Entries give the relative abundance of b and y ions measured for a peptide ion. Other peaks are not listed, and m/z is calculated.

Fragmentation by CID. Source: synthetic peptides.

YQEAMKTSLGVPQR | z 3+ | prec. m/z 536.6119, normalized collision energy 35
175.119 6 y(1)
200.619 27 y(3)++
250.153 5 y(4)++
278.664 2 y(5)++
292.129 136 b(2)
303.178 6 y(2)
335.206 11 y(6)++
376.176 2 b(6)++
378.722 3 y(7)++
400.230 370 y(3)
421.172 41 b(3)
426.700 11 b(7)++
429.246 8 y(8)++
470.216 21 b(8)++
492.209 23 b(4)
493.293 33 y(9)++
499.299 39 y(4)
526.758 28 b(9)++
555.268 22 b(10)++
556.320 245 y(5)
558.813 34 y(10)++
594.332 174 y(11)++
604.803 155 b(11)++
623.249 71 b(5)
653.329 3 b(12)++
658.853 999 y(12)++
669.404 32 y(6)
717.358 12 b(13)++
722.882 39 y(13)++
751.344 20 b(6)
756.436 17 y(7)
852.392 9 b(7)
857.484 11 y(8)
939.424 18 b(8)
985.579 1 y(9)
1052.508 8 b(9)
1109.530 21 b(10)
1116.619 1 y(10)
1208.598 10 b(11)
1305.651 1 b(12)

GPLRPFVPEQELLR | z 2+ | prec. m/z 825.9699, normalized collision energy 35
268.166 25 b(3)
288.203 12 y(2)
384.232 13 b(7)++
401.287 93 y(3)
424.267 214 b(4)
442.745 7 y(7)++
492.280 6 y(8)++
497.279 13 b(9)++
521.319 9 b(5)
530.330 17 y(4)
561.309 14 b(10)++
614.340 27 y(10)++
625.830 67 b(11)++
658.388 241 y(5)
668.388 86 b(6)
682.372 45 b(12)++
692.391 76 y(11)++
748.933 38 y(12)++
767.456 310 b(7)
787.431 19 y(6)
797.459 100 y(13)++
864.509 11 b(8)
884.484 311 y(7)
983.552 70 y(8)
993.552 274 b(9)
1121.610 51 b(10)
1130.620 42 y(9)
1227.673 999 y(10)
1250.653 190 b(11)
1363.737 48 b(12)
1383.774 5 y(11)
1476.821 156 b(13)
1496.858 3 y(12)

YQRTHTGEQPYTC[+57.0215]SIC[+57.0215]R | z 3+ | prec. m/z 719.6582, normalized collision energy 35
268.136 3 y(4)++
275.143 6 b(4)++
292.129 13 b(2)
335.150 25 y(2)
343.672 34 b(5)++
348.152 8 y(5)++
394.196 51 b(6)++
398.676 11 y(6)++
422.707 35 b(7)++
448.230 46 b(3)
448.234 46 y(3)
480.207 17 y(7)++
487.228 198 b(8)++
528.734 424 y(8)++
535.266 98 y(4)
549.278 32 b(4)
551.257 999 b(9)++
592.763 21 y(9)++
599.784 91 b(10)++
657.284 17 y(10)++
681.315 170 b(11)++
685.795 19 y(11)++
686.337 219 b(5)
695.296 199 y(5)
731.839 35 b(12)++
736.319 49 y(12)++
787.385 33 b(6)
796.344 341 y(6)
804.848 10 y(13)++
811.854 24 b(13)++
844.406 23 b(7)
855.370 36 b(14)++
855.372 36 y(14)++
911.912 31 b(15)++
933.423 89 y(15)++
959.407 119 y(7)
973.449 128 b(8)
991.928 18 b(16)++
997.452 15 y(16)++
1056.460 741 y(8)
1101.507 245 b(9)
1184.519 45 y(9)
1198.560 1 b(10)
1313.561 7 y(10)
1361.623 5 b(11)
1370.583 22 y(11)
1471.630 5 y(12)

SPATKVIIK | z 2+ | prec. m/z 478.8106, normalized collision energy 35
147.113 212 y(1)
185.092 250 b(2)
243.140 15 b(5)++
256.129 222 b(3)
260.197 198 y(2)
300.726 20 y(5)++
349.216 31 b(7)++
351.250 55 y(6)++
357.177 96 b(4)
373.281 98 y(3)
386.768 987 y(7)++
435.295 999 y(8)++
472.349 242 y(4)
485.272 36 b(5)
584.340 168 b(6)
600.444 355 y(5)
697.424 445 b(7)
701.492 907 y(6)
772.529 812 y(7)
810.508 886 b(8)
869.582 18 y(8)

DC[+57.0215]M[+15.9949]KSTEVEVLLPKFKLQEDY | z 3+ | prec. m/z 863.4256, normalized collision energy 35
276.065 43 b(2)
276.101 43 b(4)++
297.108 13 y(2)
319.617 4 b(5)++
370.141 5 b(6)++
398.198 7 y(6)++
423.100 37 b(3)
426.151 19 y(3)
434.662 10 b(7)++
484.197 56 b(8)++
535.779 41 y(8)++
551.195 55 b(4)
554.209 34 y(4)
584.306 187 y(9)++
598.252 200 b(10)++
638.227 33 b(5)
640.848 81 y(10)++
654.794 102 b(11)++
667.293 34 y(5)
697.390 49 y(11)++
711.336 61 b(12)++
739.275 33 b(6)
746.924 96 y(12)++
759.863 46 b(13)++
795.388 60 y(6)
811.445 40 y(13)++
823.910 20 b(14)++
868.318 43 b(7)
897.444 47 b(15)++
925.501 43 y(15)++
942.457 128 y(7)
961.492 95 b(16)++
967.386 80 b(8)
976.025 56 y(16)++
1018.034 73 b(17)++
1019.541 393 y(17)++
1070.552 50 y(8)
1082.063 65 b(18)++
1083.588 211 y(18)++
1096.429 143 b(9)
1146.584 38 b(19)++
1157.106 102 y(19)++
1167.604 999 y(9)
1195.497 107 b(10)
1204.098 9 b(20)++
1280.688 118 y(10)
1308.581 83 b(11)
1393.773 53 y(11)
1421.665 92 b(12)
1492.841 12 y(12)
1518.718 1 b(13)
1621.884 5 y(13)
1646.813 1 b(14)
1720.952 1 y(14)

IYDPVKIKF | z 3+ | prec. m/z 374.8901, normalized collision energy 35
147.594 1 y(2)++
166.086 70 y(1)
204.136 1 y(3)++
268.184 9 y(4)++
277.155 62 b(2)
294.181 7 y(2)
317.718 3 y(5)++
366.244 999 y(6)++
392.182 191 b(3)
407.265 17 y(3)
415.245 17 b(7)++
423.758 275 y(7)++
479.292 13 b(8)++
489.234 29 b(4)
505.289 910 y(8)++
535.360 32 y(4)
588.303 6 b(5)
634.429 5 y(5)
716.398 7 b(6)
731.481 61 y(6)
829.482 2 b(7)
846.508 2 y(7)

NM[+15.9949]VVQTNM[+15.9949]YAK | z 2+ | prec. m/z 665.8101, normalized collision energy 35
218.150 29 y(2)
262.086 473 b(2)
361.154 540 b(3)
372.173 8 y(6)++
381.213 81 y(3)
460.222 441 b(4)
528.249 89 y(4)
535.271 11 y(9)++
588.281 160 b(5)
608.789 114 y(10)++
642.292 232 y(5)
689.329 73 b(6)
743.339 509 y(6)
803.372 22 b(7)
871.398 999 y(7)
950.407 80 b(8)
970.466 919 y(8)
1069.535 627 y(9)
1113.470 40 b(9)
1184.507 131 b(10)

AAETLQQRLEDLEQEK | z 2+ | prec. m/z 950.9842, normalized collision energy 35
272.124 4 b(3)
276.155 21 y(2)
373.172 44 b(4)
404.214 92 y(3)
449.741 7 b(8)++
486.256 50 b(5)
506.283 68 b(9)++
533.257 101 y(4)
570.804 75 b(10)++
580.301 40 y(9)++
614.314 66 b(6)
628.318 61 b(11)++
644.331 77 y(10)++
646.341 769 y(5)
684.859 47 b(12)++
708.360 94 y(11)++
742.373 57 b(7)
749.381 91 b(13)++
761.368 279 y(6)
764.902 110 y(12)++
813.410 577 b(14)++
815.426 479 y(13)++
877.931 277 b(15)++
879.947 143 y(14)++
890.410 218 y(7)
898.474 999 b(8)
915.466 359 y(15)++
1003.494 88 y(8)
1011.558 121 b(9)
1140.601 320 b(10)
1159.595 251 y(9)
1255.628 981 b(11)
1287.654 111 y(10)
1368.712 269 b(12)
1415.713 126 y(11)
1497.754 361 b(13)
1528.797 7 y(12)
1625.813 195 b(14)
1629.844 17 y(13)
1754.856 160 b(15)
1758.887 8 y(14)

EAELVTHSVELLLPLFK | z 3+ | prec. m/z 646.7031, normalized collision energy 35
201.087 6 b(2)
204.136 1 y(3)++
252.663 2 y(4)++
294.181 19 y(2)
309.205 5 y(5)++
330.130 14 b(3)
365.747 16 y(6)++
390.698 1 b(7)++
407.265 13 y(3)
422.289 79 y(7)++
434.214 5 b(8)++
443.214 14 b(4)
483.748 53 b(9)++
486.810 33 y(8)++
504.318 841 y(4)
536.344 6 y(9)++
542.282 17 b(5)
548.269 254 b(10)++
604.812 658 b(11)++
617.402 999 y(5)
661.354 454 b(12)++
698.914 184 y(12)++
717.896 447 b(13)++
730.486 507 y(6)
748.448 143 y(13)++
766.422 27 b(14)++
780.389 16 b(7)
804.990 72 y(14)++
822.964 16 b(15)++
843.570 161 y(7)
867.421 15 b(8)
869.511 82 y(15)++
896.498 73 b(16)++
966.489 77 b(9)
972.613 158 y(8)
1071.681 3 y(9)
1095.532 147 b(10)
1158.713 3 y(10)
1208.616 61 b(11)
1321.700 10 b(12)
1396.820 1 y(12)
1434.784 5 b(13)
1644.921 1 b(15)

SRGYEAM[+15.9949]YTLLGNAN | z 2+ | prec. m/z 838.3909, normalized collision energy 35
244.140 6 b(2)
301.162 14 b(3)
318.141 16 y(3)
375.162 99 y(4)
464.225 28 b(4)
488.246 158 y(5)
538.229 8 b(9)++
593.268 118 b(5)
594.771 50 b(10)++
601.330 109 y(6)
651.313 84 b(11)++
664.305 98 b(6)
679.824 53 b(12)++
702.378 94 y(7)
736.846 226 b(13)++
772.364 999 b(14)++
811.340 196 b(7)
865.441 78 y(8)
974.404 195 b(8)
1012.477 49 y(9)
1075.451 216 b(9)
1083.514 53 y(10)
1188.535 491 b(10)
1212.557 14 y(11)
1301.620 716 b(11)
1358.641 104 b(12)
1375.620 7 y(12)
1432.641 21 y(13)
1472.684 31 b(13)
1543.721 4 b(14)
1588.742 1 y(14)

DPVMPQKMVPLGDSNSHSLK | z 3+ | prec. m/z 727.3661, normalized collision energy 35
213.087 5 b(2)
242.648 5 y(4)++
260.197 3 y(2)
286.164 2 y(5)++
312.155 110 b(3)
343.185 6 y(6)++
347.229 18 y(3)
386.701 18 y(7)++
443.196 94 b(4)
444.215 18 y(8)++
464.225 73 b(8)++
472.725 36 y(9)++
484.288 14 y(4)
513.759 70 b(9)++
529.267 20 y(10)++
540.249 14 b(5)
562.286 31 b(10)++
571.320 44 y(5)
577.794 611 y(11)++
618.828 37 b(11)++
627.328 52 y(12)++
647.338 28 b(12)++
668.307 47 b(6)
685.363 54 y(6)
692.848 30 y(13)++
704.852 37 b(13)++
748.368 18 b(14)++
756.896 33 y(14)++
772.395 50 y(7)
796.402 51 b(7)
805.389 94 b(15)++
820.925 12 y(15)++
848.905 19 b(16)++
869.451 999 y(16)++
887.422 72 y(8)
917.435 66 b(17)++
927.443 114 b(8)
934.971 462 y(17)++
944.443 193 y(9)
960.951 38 b(18)++
984.506 104 y(18)++
1017.493 63 b(19)++
1026.511 417 b(9)
1033.032 13 y(19)++
1057.527 54 y(10)
1123.564 1 b(10)
1154.580 376 y(11)
1236.648 11 b(11)
1253.648 16 y(12)
1293.669 3 b(12)
1384.689 8 y(13)
1408.696 7 b(13)
1609.771 1 b(15)

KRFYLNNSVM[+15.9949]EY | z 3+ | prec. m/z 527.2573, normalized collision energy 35
182.081 352 y(1)
285.203 6 b(2)
298.171 3 b(4)++
311.124 83 y(2)
354.713 7 b(5)++
458.159 78 y(3)
468.756 29 b(7)++
512.272 202 b(8)++
557.228 5 y(4)
561.806 242 b(9)++
595.335 41 b(4)
635.324 645 b(10)++
644.260 8 y(5)
699.845 999 b(11)++
726.335 7 y(11)++
758.303 21 y(6)
822.462 4 b(6)
872.345 485 y(7)
936.505 1 b(7)
985.430 1 y(8)
1122.605 1 b(9)

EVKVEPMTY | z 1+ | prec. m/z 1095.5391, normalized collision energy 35
357.213 123 b(3)
414.169 37 y(3)
456.282 144 b(4)
511.222 402 y(4)
585.324 999 b(5)
640.265 185 y(5)
682.377 21 b(6)
739.333 54 y(6)
813.417 142 b(7)
867.428 396 y(7)
914.465 570 b(8)
966.496 356 y(8)